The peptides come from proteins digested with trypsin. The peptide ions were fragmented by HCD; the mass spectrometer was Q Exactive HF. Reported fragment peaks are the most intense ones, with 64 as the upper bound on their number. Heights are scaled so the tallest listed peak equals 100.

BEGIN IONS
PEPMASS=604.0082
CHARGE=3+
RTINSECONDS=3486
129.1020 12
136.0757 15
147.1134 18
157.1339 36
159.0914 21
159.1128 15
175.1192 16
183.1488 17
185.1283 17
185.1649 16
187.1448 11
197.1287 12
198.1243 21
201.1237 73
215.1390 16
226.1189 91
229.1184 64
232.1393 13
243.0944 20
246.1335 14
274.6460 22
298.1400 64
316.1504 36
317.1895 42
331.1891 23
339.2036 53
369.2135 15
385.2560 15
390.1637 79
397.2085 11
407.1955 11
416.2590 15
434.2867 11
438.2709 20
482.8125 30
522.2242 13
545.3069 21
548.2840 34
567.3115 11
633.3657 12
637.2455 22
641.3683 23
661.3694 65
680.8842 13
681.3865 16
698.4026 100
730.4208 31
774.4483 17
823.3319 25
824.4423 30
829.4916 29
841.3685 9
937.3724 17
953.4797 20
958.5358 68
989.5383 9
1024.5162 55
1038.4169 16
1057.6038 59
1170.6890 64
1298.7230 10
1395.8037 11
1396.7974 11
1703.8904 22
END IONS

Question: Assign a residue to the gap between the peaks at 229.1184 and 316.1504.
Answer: The interval measures 87.0320 and matches serine (S), residue mass 87.0320.

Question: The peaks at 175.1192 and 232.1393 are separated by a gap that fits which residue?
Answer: The interval measures 57.0201 and matches glycine (G), residue mass 57.0215.

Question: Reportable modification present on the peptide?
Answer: Yes. Modification(s): carbamidomethylation on K11.

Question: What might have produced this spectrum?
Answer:
1. VESVPQLVEVK[Carbamidomethyl]EALGR 0.90

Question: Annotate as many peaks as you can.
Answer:
y1: 175.1192
y2: 232.1393
y4: 416.2590
y5: 545.3069
y6: 730.4208
y7: 829.4916
y8: 958.5358
y9: 1057.6038
y10: 1170.6890
y12: 1395.8037
y12(2+): 698.4026
b2: 229.1184
b3: 316.1504
b11(2+): 633.3657
y11-17(2+): 641.3683
b3-18: 298.1400
b4-18: 397.2085
a2: 201.1237
int. AL-28: 157.1339
int. AL: 185.1283
int. VP: 197.1287
int. PQ-28: 198.1243
int. PQ: 226.1189
int. PQL: 339.2036
int. VPQL: 438.2709
int. PQLVE: 567.3115
y12 M+1: 1396.7974

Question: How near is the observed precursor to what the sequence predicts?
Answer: From the calculated m/z, 604.0071, an error of +1.7 ppm follows.

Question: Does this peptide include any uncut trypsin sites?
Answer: Missed sites: 0.

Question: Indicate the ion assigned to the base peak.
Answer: The peak at m/z 698.4026 is y12(2+): the last 12 residues (PQLVEVKEALGR), charge 2+.